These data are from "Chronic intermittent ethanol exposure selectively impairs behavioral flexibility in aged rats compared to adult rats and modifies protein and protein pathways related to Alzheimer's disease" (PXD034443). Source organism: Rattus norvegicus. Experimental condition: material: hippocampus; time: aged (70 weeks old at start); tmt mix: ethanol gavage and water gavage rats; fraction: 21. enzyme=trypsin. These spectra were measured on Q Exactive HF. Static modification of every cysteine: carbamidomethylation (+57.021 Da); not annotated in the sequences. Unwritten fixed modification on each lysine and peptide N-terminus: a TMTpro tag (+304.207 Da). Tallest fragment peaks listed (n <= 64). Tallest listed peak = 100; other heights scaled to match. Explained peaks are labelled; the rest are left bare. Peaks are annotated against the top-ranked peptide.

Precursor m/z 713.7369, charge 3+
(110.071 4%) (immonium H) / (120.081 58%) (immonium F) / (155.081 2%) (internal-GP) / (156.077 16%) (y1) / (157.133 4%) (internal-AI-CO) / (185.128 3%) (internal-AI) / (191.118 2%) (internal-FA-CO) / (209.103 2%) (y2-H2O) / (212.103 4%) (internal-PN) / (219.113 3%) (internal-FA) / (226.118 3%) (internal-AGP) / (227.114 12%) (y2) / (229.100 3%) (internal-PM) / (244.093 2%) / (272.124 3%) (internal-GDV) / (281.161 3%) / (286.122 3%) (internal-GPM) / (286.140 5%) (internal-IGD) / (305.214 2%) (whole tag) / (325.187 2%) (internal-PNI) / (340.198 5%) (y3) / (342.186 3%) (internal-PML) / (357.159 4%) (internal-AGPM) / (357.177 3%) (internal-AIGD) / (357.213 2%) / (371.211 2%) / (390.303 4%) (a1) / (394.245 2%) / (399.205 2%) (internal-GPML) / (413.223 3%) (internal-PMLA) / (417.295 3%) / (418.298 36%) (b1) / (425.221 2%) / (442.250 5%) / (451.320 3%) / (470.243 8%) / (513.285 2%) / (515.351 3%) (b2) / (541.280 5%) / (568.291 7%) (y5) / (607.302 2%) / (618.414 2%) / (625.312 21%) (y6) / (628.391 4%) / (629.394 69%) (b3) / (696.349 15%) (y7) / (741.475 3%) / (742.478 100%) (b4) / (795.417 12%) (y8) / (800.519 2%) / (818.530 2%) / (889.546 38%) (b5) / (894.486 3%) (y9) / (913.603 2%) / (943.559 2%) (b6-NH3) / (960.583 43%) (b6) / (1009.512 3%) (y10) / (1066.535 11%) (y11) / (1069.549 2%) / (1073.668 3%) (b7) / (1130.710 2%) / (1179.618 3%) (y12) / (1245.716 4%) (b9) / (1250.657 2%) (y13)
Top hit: IPNIFAIGDVVAGPMLAH
How sure: firm
Intensity explained: 90%
Bonds covered: 16 of 17
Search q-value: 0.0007
Source protein: Dihydrolipoyl dehydrogenase, mitochondrial (Dld, Q6P6R2)
Position in protein: 347-364
Measured neutral mass: 2138.189 Da
Termini: one end was not made by the enzyme
Order not shown by the fragments: P14-M15